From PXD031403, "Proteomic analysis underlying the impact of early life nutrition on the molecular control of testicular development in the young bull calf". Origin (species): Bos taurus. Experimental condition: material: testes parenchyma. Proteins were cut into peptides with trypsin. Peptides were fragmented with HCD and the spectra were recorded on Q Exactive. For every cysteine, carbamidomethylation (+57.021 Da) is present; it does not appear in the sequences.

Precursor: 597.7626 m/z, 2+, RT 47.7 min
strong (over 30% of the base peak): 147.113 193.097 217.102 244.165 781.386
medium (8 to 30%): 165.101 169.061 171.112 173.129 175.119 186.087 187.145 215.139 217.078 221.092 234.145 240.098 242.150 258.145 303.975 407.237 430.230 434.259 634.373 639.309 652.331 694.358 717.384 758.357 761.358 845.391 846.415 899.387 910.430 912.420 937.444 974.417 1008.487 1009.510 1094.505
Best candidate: GYESGFM[+15.9949]LM[+15.9949]K (99%)
PTMs: oxidation on M7 and oxidation on M9; Matched intensity: 31%; Bond coverage: 5 of 9; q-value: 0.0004; From protein: Fibrillin 3 (FBN3, F1MZD0); Protein's organism: Bos taurus; Observed mass: 1193.511 Da; Residues the ladder does not order: G1-Y2, G5-M7, L8-M9
Assigned peaks: 193.097 is a2, 147.113 is y1, 845.391 is y7, 221.092 is b2, 910.430 is y8-CH4SO, 758.357 is y6, 694.358 is y6-CH4SO, 407.237 is y3